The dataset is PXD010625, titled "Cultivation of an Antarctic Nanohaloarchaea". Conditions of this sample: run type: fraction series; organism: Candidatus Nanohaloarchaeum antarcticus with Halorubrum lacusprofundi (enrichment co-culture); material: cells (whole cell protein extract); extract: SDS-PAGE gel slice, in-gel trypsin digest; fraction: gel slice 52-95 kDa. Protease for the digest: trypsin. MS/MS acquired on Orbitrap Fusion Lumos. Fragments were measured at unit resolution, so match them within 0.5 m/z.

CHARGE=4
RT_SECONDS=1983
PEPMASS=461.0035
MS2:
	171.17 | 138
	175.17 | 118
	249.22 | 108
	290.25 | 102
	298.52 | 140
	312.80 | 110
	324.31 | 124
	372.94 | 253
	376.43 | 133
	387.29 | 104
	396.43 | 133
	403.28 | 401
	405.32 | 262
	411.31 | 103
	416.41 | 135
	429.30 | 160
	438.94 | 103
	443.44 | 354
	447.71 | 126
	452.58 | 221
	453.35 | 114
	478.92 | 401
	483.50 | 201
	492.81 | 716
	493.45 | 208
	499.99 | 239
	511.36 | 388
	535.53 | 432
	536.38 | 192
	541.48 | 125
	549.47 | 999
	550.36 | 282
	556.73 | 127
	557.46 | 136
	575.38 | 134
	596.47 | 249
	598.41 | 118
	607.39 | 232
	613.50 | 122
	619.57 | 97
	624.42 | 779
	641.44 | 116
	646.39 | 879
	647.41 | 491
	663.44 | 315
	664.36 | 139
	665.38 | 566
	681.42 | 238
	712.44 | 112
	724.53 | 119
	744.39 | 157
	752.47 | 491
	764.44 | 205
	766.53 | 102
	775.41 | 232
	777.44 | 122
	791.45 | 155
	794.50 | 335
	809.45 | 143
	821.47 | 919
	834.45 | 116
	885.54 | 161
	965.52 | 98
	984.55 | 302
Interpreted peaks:
  175.17 y1+
  290.25 y2+
  324.31 y5++
  372.94 y6++
  403.28 y3+
  429.30 y7++
  443.44 b8++
  478.92 y8++
  492.81 b9++
  549.47 b10++
  646.39 b12++
  744.39 y6+
  885.54 b8+
  984.55 b9+
Putative peptide: GDEKRAEVVIPPFIDR [0.99]
Theoretical neutral mass: 1839.9843 Da
Precursor mass error: +0.3 ppm
Explained intensity: 32%
Backbone bonds with an ion: 8 of 15
Neutral mass: 1839.985 Da
Order taken from the database: G1-V8